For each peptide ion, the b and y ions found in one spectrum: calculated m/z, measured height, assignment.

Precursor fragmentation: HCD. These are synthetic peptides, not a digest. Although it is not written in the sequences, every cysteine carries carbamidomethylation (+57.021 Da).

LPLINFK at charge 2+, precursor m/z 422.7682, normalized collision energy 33
1. (147.113,20%) <y1>
2. (211.144,34%) <b2>
3. (294.181,22%) <y2>
4. (324.228,9%) <b3>
5. (366.226,100%) <y6^2+>
6. (408.224,42%) <y3>
7. (521.308,69%) <y4>
8. (634.392,80%) <y5>
9. (731.445,46%) <y6>

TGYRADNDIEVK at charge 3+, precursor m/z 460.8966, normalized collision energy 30
1. (147.113,38%) <y1>
2. (159.076,19%) <b2>
3. (246.181,45%) <y2>
4. (275.143,1%) <b5^2+>
5. (375.224,14%) <y3>
6. (447.191,9%) <b8^2+>
7. (478.241,2%) <b4>
8. (488.308,18%) <y4>
9. (530.275,7%) <y9^2+>
10. (611.807,45%) <y10^2+>
11. (640.318,100%) <y11^2+>
12. (664.305,6%) <b6>
13. (717.378,4%) <y6>
14. (778.348,3%) <b7>
15. (893.375,17%) <b8>
16. (903.442,3%) <y8>
17. (1006.459,3%) <b9>
18. (1135.501,3%) <b10>

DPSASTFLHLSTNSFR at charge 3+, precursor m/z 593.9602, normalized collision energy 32
1. (175.119,12%) <y1>
2. (213.087,33%) <b2>
3. (300.119,26%) <b3>
4. (322.187,3%) <y2>
5. (371.156,5%) <b4>
6. (409.219,5%) <y3>
7. (478.727,3%) <b9^2+>
8. (481.246,55%) <y8^2+>
9. (523.262,9%) <y4>
10. (537.788,19%) <y9^2+>
11. (611.322,19%) <y10^2+>
12. (624.310,20%) <y5>
13. (661.846,22%) <y11^2+>
14. (686.331,2%) <b13^2+>
15. (705.362,57%) <y12^2+>
16. (711.342,100%) <y6>
17. (740.881,37%) <y13^2+>
18. (784.397,81%) <y14^2+>
19. (819.388,4%) <b8>
20. (824.426,94%) <y7>
21. (832.923,2%) <y15^2+>
22. (961.485,75%) <y8>
23. (1074.569,24%) <y9>
24. (1221.637,7%) <y10>
25. (1322.685,3%) <y11>